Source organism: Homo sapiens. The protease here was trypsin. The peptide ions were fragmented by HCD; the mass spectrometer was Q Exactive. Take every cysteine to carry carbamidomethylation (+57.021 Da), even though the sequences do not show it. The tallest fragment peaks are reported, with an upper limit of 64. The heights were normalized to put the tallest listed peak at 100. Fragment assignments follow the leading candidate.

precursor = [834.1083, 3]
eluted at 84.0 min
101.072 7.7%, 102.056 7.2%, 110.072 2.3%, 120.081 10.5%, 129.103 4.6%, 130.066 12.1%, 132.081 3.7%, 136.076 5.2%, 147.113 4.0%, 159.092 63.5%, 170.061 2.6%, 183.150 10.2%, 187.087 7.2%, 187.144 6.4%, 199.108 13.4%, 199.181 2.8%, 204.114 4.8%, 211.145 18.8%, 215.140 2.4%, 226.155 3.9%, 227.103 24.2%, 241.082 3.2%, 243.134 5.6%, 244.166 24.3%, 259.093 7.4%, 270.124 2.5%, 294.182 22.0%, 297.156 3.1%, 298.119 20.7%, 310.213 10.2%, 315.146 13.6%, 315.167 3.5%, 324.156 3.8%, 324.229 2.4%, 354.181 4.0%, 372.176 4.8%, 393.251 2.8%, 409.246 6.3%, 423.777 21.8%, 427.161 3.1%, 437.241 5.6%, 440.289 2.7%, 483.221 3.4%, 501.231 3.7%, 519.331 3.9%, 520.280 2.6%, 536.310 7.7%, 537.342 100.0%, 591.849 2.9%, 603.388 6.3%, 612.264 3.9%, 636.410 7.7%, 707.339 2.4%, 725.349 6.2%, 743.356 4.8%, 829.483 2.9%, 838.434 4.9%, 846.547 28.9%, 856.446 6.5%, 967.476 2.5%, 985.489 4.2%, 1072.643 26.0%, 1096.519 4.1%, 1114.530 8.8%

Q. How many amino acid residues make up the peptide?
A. A total of 20 residues.

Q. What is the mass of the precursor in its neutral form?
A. 2499.303 Da, found by subtracting 1.00728 from the m/z and multiplying the difference by 3.

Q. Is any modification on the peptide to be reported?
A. Yes, the peptide bears a diglycine remnant of ubiquitin on K2.

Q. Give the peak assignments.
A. 147.113 = y1 +K; 244.166 = y2 +P; 440.289 = y4 +PV; 537.342 = y5 +P; 636.410 = y6 +V; 846.547 = y8 +PL; 423.777 = y8++; 1072.643 = y10 +PE; 501.231 = b3 +EK[GG]E; 743.356 = b5 +EL; 856.446 = b6 +I; 985.489 = b7 +E; 1114.530 = b8 +E; 129.103 = y1-H2O; 226.155 = y2-H2O; 591.849 = y11-H2O++; 354.181 = b2-H2O; 483.221 = b3-H2O; 612.264 = b4-H2O; 725.349 = b5-H2O; 838.434 = b6-H2O; 967.476 = b7-H2O; 1096.519 = b8-H2O; 102.056 = a1; 183.150 = internal-PL-CO; 199.108 = internal-PE-CO; 211.145 = internal-PL; 215.140 = internal-EL-CO; 227.103 = internal-PE; 241.082 = internal-EE-H2O; 243.134 = internal-EL; 259.093 = internal-EE; 294.182 = internal-VPP; 310.213 = internal-PLV; 315.146 = internal-WQ; 324.156 = internal-PEP; 372.176 = internal-EEL; 393.251 = internal-VPPV; 437.241 = internal-PEPL; 536.310 = internal-PEPLV; 603.388 = internal-PLVPPV; 101.072 = Q immonium; 159.092 = W immonium

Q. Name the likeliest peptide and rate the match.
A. EK[GG]EELIEEWQPEPLVPPVPK, probability 99%

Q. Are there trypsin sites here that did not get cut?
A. Missed sites: 0.